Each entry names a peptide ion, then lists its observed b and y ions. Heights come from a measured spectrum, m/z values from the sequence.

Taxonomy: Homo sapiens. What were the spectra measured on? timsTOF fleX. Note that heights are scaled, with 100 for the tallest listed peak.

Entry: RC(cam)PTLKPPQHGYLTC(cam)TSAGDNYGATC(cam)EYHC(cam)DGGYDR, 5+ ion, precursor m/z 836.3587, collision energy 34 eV
490.188	12	y8++
515.240	62	b4
567.252	26	y5
716.256	58	y11++
718.367	68	b12++
756.419	38	b6
766.780	64	y12++
802.299	78	y13++
825.433	82	b14++
830.809	90	y14++
912.341	100	y15++
969.362	72	y16++
1055.387	74	y18++
1090.905	78	y19++
1134.421	38	y20++
1142.432	47	y9
1184.945	75	y21++

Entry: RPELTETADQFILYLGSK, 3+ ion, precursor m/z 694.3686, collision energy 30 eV
340.703	100	y6++
404.250	55	y4
496.288	64	b4
507.249	55	b9++
534.808	75	y9++
567.314	32	y5
571.278	65	b10++
592.322	71	y10++
597.336	43	b5
644.812	74	b11++
680.398	87	y6
701.354	57	b12++
726.378	59	b6
757.896	36	b13++
793.482	38	y7
827.426	77	b7
898.463	14	b8
924.481	26	b16++
940.550	41	y8
1013.490	48	b9
1068.609	35	y9
1141.548	38	b10
1183.636	41	y10
1254.673	34	y11
1288.617	26	b11

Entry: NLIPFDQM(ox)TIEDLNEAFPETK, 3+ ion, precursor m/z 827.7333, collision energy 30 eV
341.218	92	b3
438.271	37	b4
474.256	100	y4
585.340	14	b5
621.324	66	y5
692.361	44	y6
753.870	11	y13++
828.425	93	b7
935.447	68	y8
975.460	47	b8
1048.531	56	y9
1070.991	64	y18++

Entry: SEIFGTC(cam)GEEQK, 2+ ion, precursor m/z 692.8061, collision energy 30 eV
275.171	29	y2
330.166	46	b3
404.214	44	y3
477.234	45	b4
534.256	56	b5
590.278	29	y5
750.309	100	y6
795.334	34	b7
851.356	28	y7
908.378	78	y8
981.398	47	b9
1055.446	30	y9
1168.530	59	y10
1238.499	29	b11